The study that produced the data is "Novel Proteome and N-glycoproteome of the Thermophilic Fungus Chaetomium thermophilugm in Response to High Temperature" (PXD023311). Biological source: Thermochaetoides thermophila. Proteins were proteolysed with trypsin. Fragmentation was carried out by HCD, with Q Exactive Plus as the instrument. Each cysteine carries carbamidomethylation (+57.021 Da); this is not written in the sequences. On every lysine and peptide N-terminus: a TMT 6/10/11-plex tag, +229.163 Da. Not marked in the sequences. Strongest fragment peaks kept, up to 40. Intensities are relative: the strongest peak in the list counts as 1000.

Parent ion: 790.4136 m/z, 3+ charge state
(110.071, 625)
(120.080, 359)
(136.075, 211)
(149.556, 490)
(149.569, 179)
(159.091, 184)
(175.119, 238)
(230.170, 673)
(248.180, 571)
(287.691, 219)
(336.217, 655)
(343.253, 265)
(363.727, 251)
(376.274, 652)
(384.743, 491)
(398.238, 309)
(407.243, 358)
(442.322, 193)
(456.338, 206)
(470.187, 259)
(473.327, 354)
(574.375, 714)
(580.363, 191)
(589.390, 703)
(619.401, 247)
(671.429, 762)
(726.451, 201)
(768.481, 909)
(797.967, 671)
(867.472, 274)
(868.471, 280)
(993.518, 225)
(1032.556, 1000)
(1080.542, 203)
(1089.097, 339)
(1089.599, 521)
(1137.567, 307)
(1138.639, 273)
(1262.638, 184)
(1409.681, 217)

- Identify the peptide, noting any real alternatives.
  LVFHSFGGGTGSGFGALLMER [99%]

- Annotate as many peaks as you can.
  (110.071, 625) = imm. H
(120.080, 359) = imm. F
(136.075, 211) = unassigned
(149.556, 490) = unassigned
(149.569, 179) = unassigned
(159.091, 184) = unassigned
(175.119, 238) = y1
(230.170, 673) = cleaved tag
(248.180, 571) = unassigned
(287.691, 219) = unassigned
(336.217, 655) = unassigned
(343.253, 265) = b1
(363.727, 251) = b4 2+
(376.274, 652) = unassigned
(384.743, 491) = unassigned
(398.238, 309) = b5-H2O 2+
(407.243, 358) = b5 2+
(442.322, 193) = b2
(456.338, 206) = unassigned
(470.187, 259) = unassigned
(473.327, 354) = unassigned
(574.375, 714) = unassigned
(580.363, 191) = unassigned
(589.390, 703) = b3
(619.401, 247) = unassigned
(671.429, 762) = unassigned
(726.451, 201) = b4
(768.481, 909) = unassigned
(797.967, 671) = unassigned
(867.472, 274) = unassigned
(868.471, 280) = unassigned
(993.518, 225) = y9
(1032.556, 1000) = unassigned
(1080.542, 203) = y10
(1089.097, 339) = unassigned
(1089.599, 521) = unassigned
(1137.567, 307) = y11
(1138.639, 273) = unassigned
(1262.638, 184) = unassigned
(1409.681, 217) = y15

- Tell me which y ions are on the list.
  y1, y9, y10, y11 and y15.

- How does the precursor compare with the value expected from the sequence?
  The expected m/z is 790.4140, making the error -0.5 ppm.

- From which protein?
  Tubulin alpha chain (CTHT_0015250, G0S1Y1, Chaetomium thermophilum), residues 136 to 156.